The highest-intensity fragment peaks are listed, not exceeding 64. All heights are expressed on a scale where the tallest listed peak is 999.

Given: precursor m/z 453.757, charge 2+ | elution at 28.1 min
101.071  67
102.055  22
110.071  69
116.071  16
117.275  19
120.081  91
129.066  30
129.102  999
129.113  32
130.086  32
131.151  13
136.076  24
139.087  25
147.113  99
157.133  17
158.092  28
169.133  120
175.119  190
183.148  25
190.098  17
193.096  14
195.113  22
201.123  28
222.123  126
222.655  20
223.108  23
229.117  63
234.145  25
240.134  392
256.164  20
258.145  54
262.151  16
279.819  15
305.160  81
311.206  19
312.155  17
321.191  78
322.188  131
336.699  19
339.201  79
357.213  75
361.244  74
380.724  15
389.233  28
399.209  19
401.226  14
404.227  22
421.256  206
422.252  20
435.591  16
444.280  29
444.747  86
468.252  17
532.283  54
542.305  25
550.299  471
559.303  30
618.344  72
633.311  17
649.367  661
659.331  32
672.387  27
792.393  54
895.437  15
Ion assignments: a1 = 102.055 | immonium F = 120.081 | immonium R = 129.113 | y1-NH3 = 158.092 | y1 = 175.119 | int(VE-CO) = 201.123 | int(VE) = 229.117 | b2-H2O = 240.134 | b2 = 258.145 | y2-NH3 = 305.160 | y2 = 322.188 | b3-H2O = 339.201 | b3 = 357.213 | y6-NH3++ = 380.724 | y6++ = 389.233 | y3-NH3 = 404.227 | y3 = 421.256 | prec-H2O++ = 444.747 | y4-H2O = 532.283 | y4 = 550.299 | y5 = 649.367
Sequence: EKVEVFR
Posterior probability: 99%
Other contenders: none
PTMs: none | Chemical formula: C41H67N11O12 | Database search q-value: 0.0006 | From protein: Intraflagellar transport protein 27 homolog (IFT27, Q9BW83) | Species: Homo sapiens | Neutral mass: 905.499 Da | Residues whose order the peaks leave open: none

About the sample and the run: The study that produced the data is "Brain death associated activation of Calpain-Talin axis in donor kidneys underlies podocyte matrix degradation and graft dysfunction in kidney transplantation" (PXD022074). Organism: Homo sapiens. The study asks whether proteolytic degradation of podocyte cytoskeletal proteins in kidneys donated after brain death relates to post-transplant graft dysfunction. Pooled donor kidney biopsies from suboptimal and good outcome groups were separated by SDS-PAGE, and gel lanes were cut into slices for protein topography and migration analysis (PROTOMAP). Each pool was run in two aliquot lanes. Sample details: run type: fraction series; material: kidney cortex biopsy, pooled; fraction: gel slice 20. The sample was digested using trypsin. Measurements were performed with Q Exactive HF as the instrument.